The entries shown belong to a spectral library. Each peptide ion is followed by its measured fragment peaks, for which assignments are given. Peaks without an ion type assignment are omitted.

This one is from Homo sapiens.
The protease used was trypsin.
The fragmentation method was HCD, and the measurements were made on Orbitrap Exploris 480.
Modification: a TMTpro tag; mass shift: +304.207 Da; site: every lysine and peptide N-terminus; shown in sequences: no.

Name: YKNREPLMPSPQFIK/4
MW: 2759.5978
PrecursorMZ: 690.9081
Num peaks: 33
120.081 57 immonium F
136.076 10 immonium Y
157.097 7 internal-PS-CO
167.082 5 internal-PS-H2O
185.092 5 internal-PS
198.124 11 internal-PQ-CO
226.119 38 internal-PQ
305.215 17 tag ion
373.187 10 internal-PQF
451.320 100 y1
460.283 6 y5-NH3²⁺
468.277 4 b1
503.973 6 b7³⁺
547.653 12 b8³⁺
564.404 55 y2
580.005 5 b9³⁺
609.014 14 b10³⁺
641.874 6 b5-NH3²⁺
650.387 7 b5²⁺
711.473 44 y3
746.943 8 b7-NH3²⁺
755.456 24 b7²⁺
812.463 6 b8-NH3²⁺
820.976 30 b8²⁺
822.508 13 y4-NH3
839.531 7 y4
869.502 6 b9²⁺
904.013 13 b10-H2O²⁺
913.018 22 b10²⁺
936.585 8 y5
1025.573 6 b12²⁺
1623.909 4 b8-NH3
1624.907 6 b8-NH3+i
Certainty: 99%

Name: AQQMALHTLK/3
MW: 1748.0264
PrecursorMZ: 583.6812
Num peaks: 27
110.071 100 immonium H
211.119 2 internal-HT-CO
223.156 2 internal-LH-CO
239.114 8 internal-HT
251.150 4 internal-LH
257.124 2 internal-QQ
305.215 21 tag ion
334.188 2 internal-LHT-H2O
348.257 4 a1
352.197 2 internal-LHT
376.252 15 b1
392.754 5 y4-H2O²⁺
451.320 32 y1
504.311 15 b2
564.404 18 y2
604.373 4 a3
632.369 36 b3
647.440 3 y3-H2O
665.452 21 y3
735.416 3 a4
763.409 18 b4
784.501 3 y4-H2O
802.511 7 y4
806.451 3 a5
834.447 31 b5
919.533 2 a6
947.531 14 b6
Certainty: 99%

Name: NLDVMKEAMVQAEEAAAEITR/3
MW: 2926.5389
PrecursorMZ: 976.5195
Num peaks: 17
175.119 75 y1
305.215 100 tag ion
419.258 45 b1
647.368 74 b3
719.913 29 b7²⁺
731.408 46 y7
746.435 33 b4
820.957 23 b9²⁺
860.445 22 y8
870.486 29 b10²⁺
989.490 33 y9
1060.527 47 y10
1170.581 21 y11-H2O
1171.565 21 y11-NH3
1188.588 31 y11
1287.651 50 y12
1489.722 29 y14
Certainty: 99%